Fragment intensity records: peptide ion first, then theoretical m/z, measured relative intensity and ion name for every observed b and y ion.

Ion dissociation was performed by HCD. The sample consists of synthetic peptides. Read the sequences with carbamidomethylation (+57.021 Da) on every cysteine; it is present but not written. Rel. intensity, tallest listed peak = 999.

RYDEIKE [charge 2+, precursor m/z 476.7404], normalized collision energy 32
148.0604 90 y_1
276.1554 180 y_2
389.2395 40 y_3
435.1987 190 b_3
564.2413 999 b_4
677.3253 599 b_5
805.4203 80 b_6

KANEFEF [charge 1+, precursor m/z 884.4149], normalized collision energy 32
314.1823 529 b_3
442.1973 130 y_3
443.2249 769 b_4
590.2933 999 b_5
719.3359 919 b_6

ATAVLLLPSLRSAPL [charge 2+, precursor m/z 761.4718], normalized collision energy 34
173.0921 40 b_2
229.1547 160 y_2
244.1292 90 b_3
343.1976 170 b_4
420.7505 10 y_8++
456.2816 160 b_5
543.3250 20 y_5
569.3657 90 b_6
656.4090 10 y_6
743.4410 20 y_7
840.4938 999 y_8
953.5778 310 y_9
1066.6619 270 y_10
1179.7460 190 y_11
1278.8143 20 y_12
1293.7889 50 b_13